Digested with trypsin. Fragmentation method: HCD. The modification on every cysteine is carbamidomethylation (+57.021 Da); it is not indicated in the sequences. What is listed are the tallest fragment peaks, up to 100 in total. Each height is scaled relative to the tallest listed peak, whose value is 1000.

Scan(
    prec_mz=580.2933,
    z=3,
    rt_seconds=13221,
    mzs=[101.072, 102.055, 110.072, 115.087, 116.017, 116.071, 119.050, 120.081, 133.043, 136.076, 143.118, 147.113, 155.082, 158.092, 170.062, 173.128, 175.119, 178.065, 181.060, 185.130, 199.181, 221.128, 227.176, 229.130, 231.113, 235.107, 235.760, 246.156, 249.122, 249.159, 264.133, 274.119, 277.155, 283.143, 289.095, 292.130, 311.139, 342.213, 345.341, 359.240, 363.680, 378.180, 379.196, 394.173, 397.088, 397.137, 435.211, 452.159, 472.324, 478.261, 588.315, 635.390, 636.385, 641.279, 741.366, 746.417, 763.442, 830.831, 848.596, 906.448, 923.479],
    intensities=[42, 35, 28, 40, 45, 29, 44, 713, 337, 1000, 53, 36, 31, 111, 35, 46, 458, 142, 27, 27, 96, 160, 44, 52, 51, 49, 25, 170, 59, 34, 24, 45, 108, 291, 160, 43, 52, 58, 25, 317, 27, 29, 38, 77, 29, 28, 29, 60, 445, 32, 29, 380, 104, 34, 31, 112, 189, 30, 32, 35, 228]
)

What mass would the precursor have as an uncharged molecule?
Multiplying (m/z − 1.00728) by 3 gives a neutral mass of 1737.858 Da.

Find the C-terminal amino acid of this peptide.
That is arginine (R).

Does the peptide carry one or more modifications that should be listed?
Nope.

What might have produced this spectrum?
  YFTFSGICQYLLAR | near certain, 99%

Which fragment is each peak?
imm Q 101.072 | imm F 120.081 | imm C(cam) 133.043 | imm Y 136.076 | y1-NH3 158.092 | y1 175.119 | LA internal 185.130 | LL-CO internal 199.181 | FT-CO internal 221.128 | LL internal 227.176 | y2-NH3 229.130 | FT-H2O internal 231.113 | FS internal 235.107 | y2 246.156 | FT internal 249.122 | YL-CO internal 249.159 | QY-CO internal 264.133 | YL internal 277.155 | a2 283.143 | CQ internal 289.095 | QY internal 292.130 | b2 311.139 | y3-NH3 342.213 | y3 359.240 | b3-H2O 394.173 | CQY internal 452.159 | y4 472.324 | y5 635.390 | y6-NH3 746.417 | y6 763.442 | y7-NH3 906.448 | y7 923.479

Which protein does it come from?
von Willebrand factor (VWF, P04275), residues 403 to 416.

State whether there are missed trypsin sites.
No.